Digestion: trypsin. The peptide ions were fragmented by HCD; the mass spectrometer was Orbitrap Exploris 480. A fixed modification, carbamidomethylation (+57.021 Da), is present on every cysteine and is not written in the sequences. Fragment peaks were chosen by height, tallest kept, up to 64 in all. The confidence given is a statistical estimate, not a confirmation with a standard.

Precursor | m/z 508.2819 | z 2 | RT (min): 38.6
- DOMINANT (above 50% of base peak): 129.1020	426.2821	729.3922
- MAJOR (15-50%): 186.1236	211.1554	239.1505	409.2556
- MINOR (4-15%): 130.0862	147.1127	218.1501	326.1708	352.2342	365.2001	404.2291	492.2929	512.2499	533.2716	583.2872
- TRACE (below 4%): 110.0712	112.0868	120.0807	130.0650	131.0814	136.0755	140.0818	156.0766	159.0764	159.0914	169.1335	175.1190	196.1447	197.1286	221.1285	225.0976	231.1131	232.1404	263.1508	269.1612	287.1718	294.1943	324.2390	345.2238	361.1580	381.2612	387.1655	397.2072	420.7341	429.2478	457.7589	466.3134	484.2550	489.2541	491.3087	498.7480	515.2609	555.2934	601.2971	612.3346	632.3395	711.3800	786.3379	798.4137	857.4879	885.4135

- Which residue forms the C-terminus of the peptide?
  It is lysine (K).

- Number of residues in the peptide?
  The peptide is 9 residues long.

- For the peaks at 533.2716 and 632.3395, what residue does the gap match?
  Subtraction gives 99.0679, which matches the residue mass of valine (V) (99.0684).

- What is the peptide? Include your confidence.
  TGKPVEWAK
Confidence in the match: 99%
Also possible: -

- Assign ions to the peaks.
  147.1127,y1+
218.1501,y2+
404.2291,y3+
533.2716,y4+
632.3395,y5+
729.3922,y6+
365.2001,y6++
857.4879,y7+
429.2478,y7++
457.7589,y8++
159.0764,b2+
287.1718,b3+
612.3346,b6+
798.4137,b7+
129.1020,y1-H2O+
130.0862,y1-NH3+
515.2609,y4-H2O+
711.3800,y6-H2O+
420.7341,y7-NH3++
269.1612,b3-H2O+
131.0814,a2+
326.1708,int PVE
387.1655,int EWA
512.2499,int PVEW
583.2872,int PVEWA
159.0914,imm(W)